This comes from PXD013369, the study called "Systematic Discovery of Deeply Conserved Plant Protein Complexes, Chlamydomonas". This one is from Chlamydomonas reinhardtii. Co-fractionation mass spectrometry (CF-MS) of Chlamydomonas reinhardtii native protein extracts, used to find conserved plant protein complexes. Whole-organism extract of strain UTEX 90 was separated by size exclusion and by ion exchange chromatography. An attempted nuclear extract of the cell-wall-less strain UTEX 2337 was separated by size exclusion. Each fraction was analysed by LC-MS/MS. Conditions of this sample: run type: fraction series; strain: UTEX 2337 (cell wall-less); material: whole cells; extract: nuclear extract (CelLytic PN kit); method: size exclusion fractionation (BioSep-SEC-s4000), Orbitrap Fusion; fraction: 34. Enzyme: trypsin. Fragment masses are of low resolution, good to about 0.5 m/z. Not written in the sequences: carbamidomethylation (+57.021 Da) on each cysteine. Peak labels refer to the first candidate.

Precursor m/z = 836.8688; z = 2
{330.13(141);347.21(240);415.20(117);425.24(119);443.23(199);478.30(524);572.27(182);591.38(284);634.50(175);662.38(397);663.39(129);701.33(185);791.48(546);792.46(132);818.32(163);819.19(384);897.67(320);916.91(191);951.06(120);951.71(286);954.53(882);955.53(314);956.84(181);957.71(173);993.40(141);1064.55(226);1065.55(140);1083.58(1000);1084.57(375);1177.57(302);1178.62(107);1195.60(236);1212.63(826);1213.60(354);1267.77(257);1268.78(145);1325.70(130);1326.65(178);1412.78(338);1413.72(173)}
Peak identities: {"347.21": "y3", "478.30": "y4", "591.38": "y5", "662.38": "y6", "791.48": "y7", "954.53": "y8", "1083.58": "y9", "1212.63": "y10", "1325.70": "y11", "1412.78": "y12", "1195.60": "b10", "1326.65": "b11", "330.13": "b3-18", "443.23": "b4-18", "572.27": "b5-18", "701.33": "b6-18", "993.40": "b8-18", "1064.55": "b9-18", "1177.57": "b10-18", "663.39": "y6+i", "792.46": "y7+i", "955.53": "y8+i", "1084.57": "y9+i", "1178.62": "b10-18+i", "1213.60": "y10+i", "1413.72": "y12+i"}
Assignment: EMSLEEYEALMAEK
Certainty: secure, 99%
Could also be: n/a
Modifications: none; Formula: C71H113N15O27S2; Theoretical neutral mass: 1671.7372 Da; Precursor mass error: -8.4 ppm; Share of listed intensity explained: 75%; Bond coverage: 10 of 13; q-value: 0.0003; From protein: Hyaluronan/mRNA-binding protein domain-containing protein (CHLRE_09g393358v5, A8J087); Location: 196-209; Taxon: Chlamydomonas reinhardtii; Precursor neutral mass: 1671.723 Da; Order not shown by the fragments: E1-M2, A12-K14